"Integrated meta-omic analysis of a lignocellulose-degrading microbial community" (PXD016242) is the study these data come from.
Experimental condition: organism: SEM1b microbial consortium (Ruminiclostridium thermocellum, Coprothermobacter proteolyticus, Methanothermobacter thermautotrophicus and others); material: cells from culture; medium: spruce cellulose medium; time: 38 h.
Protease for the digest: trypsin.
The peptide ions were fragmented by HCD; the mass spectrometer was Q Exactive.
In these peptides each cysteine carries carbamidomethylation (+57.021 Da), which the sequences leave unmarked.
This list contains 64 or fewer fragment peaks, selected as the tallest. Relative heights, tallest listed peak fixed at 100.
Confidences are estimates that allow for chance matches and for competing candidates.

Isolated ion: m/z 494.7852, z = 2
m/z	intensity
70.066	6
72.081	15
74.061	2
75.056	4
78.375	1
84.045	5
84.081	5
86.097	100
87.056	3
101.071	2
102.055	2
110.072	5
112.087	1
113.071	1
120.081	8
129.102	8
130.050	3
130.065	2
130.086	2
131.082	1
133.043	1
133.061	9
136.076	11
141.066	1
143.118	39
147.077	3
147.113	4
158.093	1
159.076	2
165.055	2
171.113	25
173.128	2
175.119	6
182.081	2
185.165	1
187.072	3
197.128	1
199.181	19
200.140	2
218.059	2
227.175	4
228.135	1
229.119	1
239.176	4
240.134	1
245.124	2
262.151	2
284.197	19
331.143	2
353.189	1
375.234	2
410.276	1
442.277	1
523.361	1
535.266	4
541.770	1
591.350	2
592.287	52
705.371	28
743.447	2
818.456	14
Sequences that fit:
1. GILIGCISR (0.99)
Molecular formula: C42H77N13O12S
Calculated mass: 987.5535 Da
Explained intensity: 71%
Bonds covered: 7 of 8
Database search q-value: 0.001
Protein: Trk system potassium uptake protein TrkA (Cthe_3183, A3DK99)
Position in protein: 420-428
Species: Acetivibrio thermocellus
Fragment ions: 175.119 is y1; 262.151 is y2; 375.234 is y3; 535.266 is y4; 592.287 is y5; 705.371 is y6; 353.189 is y6²⁺; 818.456 is y7; 171.113 is b2; 284.197 is b3; 158.093 is y1-NH3; 245.124 is y2-NH3; 143.118 is a2; 199.181 is internal-IL-CO; 218.059 is internal-GC; 227.175 is internal-IL; 331.143 is internal-IGC; 86.097 is immonium L/I; 112.087 is immonium R-NH3; 133.043 is immonium C(cam)